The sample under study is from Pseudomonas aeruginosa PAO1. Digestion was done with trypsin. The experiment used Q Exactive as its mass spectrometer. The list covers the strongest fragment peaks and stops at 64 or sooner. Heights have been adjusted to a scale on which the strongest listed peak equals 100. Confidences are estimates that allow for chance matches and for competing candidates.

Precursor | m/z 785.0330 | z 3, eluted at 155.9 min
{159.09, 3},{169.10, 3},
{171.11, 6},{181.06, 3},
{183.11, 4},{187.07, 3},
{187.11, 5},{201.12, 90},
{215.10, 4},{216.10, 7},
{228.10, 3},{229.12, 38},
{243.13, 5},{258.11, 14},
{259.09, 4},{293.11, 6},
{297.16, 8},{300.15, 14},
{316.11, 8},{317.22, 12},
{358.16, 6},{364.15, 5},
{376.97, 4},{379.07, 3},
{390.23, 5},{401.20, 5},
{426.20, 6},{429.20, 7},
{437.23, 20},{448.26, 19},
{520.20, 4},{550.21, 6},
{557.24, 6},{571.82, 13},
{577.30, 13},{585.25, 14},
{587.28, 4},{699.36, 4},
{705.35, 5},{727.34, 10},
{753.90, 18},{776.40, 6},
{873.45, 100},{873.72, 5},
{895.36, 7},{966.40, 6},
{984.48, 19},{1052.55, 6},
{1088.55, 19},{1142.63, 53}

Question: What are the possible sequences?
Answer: {"DLESSAYEAADLSQPAQEMGLK": 0.99}

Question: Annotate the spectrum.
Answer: y3+ +GLK at 317.22, y4+ +M at 448.26, y5+ +E at 577.30, y6+ +Q at 705.35, y7+ +A at 776.40, y8+ +P at 873.45, y8++ at 437.23, y10+ +SQ at 1088.55, b2+ +DL at 229.12, b3+ +E at 358.16, b8+ at 895.36, b9+ +A at 966.40, y9-NH3+ at 984.48, b6-H2O+ at 585.25, a2+ at 201.12, PA internal at 169.10, GL internal at 171.11, AD internal at 187.07, SQ internal at 216.10, LE internal at 243.13, QE internal at 258.11, YE internal at 293.11, QPA internal at 297.16, ADL internal at 300.15, AYE internal at 364.15, PAQE internal at 426.20

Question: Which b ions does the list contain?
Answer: b2, b3, b8 and b9.